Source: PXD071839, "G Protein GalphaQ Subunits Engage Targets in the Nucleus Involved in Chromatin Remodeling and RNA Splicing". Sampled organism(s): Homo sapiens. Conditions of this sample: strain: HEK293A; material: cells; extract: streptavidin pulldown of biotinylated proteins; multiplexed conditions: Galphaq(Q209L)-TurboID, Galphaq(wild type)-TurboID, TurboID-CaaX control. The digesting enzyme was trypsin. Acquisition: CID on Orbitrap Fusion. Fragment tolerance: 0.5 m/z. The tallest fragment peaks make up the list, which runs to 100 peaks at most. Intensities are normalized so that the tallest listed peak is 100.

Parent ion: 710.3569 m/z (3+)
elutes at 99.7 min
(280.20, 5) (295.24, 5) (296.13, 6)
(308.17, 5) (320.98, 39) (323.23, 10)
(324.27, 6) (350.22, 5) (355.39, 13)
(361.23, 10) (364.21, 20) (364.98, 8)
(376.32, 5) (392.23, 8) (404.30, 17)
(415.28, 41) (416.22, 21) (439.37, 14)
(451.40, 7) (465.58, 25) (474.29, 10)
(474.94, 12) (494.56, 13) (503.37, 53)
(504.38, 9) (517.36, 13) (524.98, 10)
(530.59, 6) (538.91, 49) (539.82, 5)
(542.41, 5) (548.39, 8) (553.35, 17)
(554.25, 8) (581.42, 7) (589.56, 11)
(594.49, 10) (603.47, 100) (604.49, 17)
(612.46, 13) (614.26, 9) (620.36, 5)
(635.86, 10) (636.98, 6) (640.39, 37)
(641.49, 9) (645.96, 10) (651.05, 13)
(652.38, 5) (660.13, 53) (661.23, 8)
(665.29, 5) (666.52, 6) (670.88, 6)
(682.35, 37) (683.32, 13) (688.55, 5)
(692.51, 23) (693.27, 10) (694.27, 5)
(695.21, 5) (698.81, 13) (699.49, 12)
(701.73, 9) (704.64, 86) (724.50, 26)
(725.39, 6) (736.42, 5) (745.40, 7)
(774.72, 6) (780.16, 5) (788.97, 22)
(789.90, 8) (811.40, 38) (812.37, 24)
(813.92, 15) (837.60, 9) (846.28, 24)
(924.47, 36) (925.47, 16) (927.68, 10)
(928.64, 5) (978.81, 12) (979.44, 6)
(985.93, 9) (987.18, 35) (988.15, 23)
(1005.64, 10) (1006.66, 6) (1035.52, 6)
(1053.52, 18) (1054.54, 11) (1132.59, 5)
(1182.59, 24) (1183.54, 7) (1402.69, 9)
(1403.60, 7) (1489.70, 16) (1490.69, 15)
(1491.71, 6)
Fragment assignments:
b3++: 320.98
b4++: 364.21
a1: 376.32
b1: 404.30
y3: 439.37
b2: 503.37
b2 iso1: 504.38
b6++: 538.91
y4: 553.35
y4 iso1: 554.25
b7-H2O++: 594.49
b7++: 603.47
a3: 612.46
y9++: 620.36
b3: 640.39
b3 iso1: 641.49
b8-H2O++: 651.05
b8++: 660.13
y5-NH3: 665.29
y5: 682.35
y5 iso1: 683.32
a4: 699.49
y10++: 701.73
precursor-H2O+++: 704.64
b9++: 724.50
y11-H2O++: 736.42
y11++: 745.40
b10++: 788.97
y6: 811.40
y6 iso1: 812.37
y12++: 813.92
b11++: 846.28
y7: 924.47
y7 iso1: 925.47
b12++: 927.68
y8-H2O: 1035.52
y8: 1053.52
y8 iso1: 1054.54
y10: 1402.69
y10 iso1: 1403.60
y11: 1489.70
y11 iso1: 1490.69
What it could be:
1. (tmtpro)-VVHSYE(cam)ELEENYTR (prob. 55%)
Neutral mass: 2128.049 Da